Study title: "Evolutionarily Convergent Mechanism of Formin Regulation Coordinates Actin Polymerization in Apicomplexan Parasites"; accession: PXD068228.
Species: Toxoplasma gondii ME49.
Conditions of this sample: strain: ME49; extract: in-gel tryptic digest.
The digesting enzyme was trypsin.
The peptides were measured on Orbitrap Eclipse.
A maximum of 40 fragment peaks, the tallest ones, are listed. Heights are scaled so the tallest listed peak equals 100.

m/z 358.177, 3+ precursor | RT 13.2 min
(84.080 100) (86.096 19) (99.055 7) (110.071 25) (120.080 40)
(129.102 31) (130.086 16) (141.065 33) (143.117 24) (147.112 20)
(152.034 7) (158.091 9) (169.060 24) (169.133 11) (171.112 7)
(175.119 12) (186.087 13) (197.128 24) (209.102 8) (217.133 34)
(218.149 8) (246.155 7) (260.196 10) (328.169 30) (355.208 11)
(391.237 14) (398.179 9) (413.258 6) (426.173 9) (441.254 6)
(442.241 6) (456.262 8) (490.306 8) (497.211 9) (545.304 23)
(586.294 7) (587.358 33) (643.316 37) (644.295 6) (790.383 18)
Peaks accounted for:
147.112	y1
218.149	y2
355.208	y3
442.241	y4
586.294	y6
643.316	y7
790.383	y8
186.087	b2
129.102	y1-H2O
130.086	y1-NH3
169.060	b2-NH3
158.091	a2
84.080	imm K-NH3
110.071	imm H
120.080	imm F
Proposed sequence: ANPFGGSSHAK, probability 0.99
Theoretical neutral mass: 1071.5098 Da; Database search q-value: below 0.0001; From protein: Ribosomal protein RPS23 (RPS23, A0A125YRX2); Residues: 38-48; Protein's organism: Toxoplasma gondii; Neutral mass: 1071.509 Da; Residues the ladder does not order: A1-N2, G6-S7